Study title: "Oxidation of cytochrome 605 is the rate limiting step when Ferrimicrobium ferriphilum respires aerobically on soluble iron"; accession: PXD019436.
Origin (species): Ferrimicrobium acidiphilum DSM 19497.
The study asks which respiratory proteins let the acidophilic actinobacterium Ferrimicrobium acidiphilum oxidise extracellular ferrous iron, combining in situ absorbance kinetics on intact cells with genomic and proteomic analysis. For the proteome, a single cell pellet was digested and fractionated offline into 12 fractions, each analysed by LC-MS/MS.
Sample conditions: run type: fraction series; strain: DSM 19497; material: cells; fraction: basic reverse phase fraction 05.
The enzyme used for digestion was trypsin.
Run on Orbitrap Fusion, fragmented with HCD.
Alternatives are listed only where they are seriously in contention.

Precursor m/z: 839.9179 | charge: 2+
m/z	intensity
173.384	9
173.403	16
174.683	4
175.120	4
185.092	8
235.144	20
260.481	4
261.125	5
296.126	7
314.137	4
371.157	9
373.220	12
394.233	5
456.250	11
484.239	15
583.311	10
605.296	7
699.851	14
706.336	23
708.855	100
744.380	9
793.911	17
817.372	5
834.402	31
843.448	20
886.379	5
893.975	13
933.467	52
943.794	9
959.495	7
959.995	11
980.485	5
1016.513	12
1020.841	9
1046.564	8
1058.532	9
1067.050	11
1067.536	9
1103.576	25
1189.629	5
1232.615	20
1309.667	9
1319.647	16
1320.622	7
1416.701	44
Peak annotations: y1 +R at 175.12; y5 at 605.30; y6 +T at 706.34; y7 +Q at 834.40; y8 +V at 933.47; y9 +I at 1046.56; y10 +G at 1103.58; y11 +Q(deam) at 1232.62; y12 +S at 1319.65; y13 +P at 1416.70; y13 2+ at 708.86; y7-NH3 at 817.37; y13-H2O 2+ at 699.85; a2 at 235.14; internal PS at 185.09; internal PSQ(deam)-H2O at 296.13; internal PSQ(deam) at 314.14; internal PSQ(deam)G at 371.16; internal PSQ(deam)GI at 484.24; internal PSQ(deam)GIV at 583.31
ID: YVPSQ(deam)GIVQTEDSVR
Posterior probability: 0.99
Alternative assignments: none
Mods: deamidation on Q5 | Theoretical neutral mass: 1677.8210 Da | Precursor mass error: +0.2 ppm | Source protein: histidine kinase (arlS1, A0A0D8FXY9) | Species: Ferrimicrobium acidiphilum | Stretches of unproven order: Y1-V2, E11-V14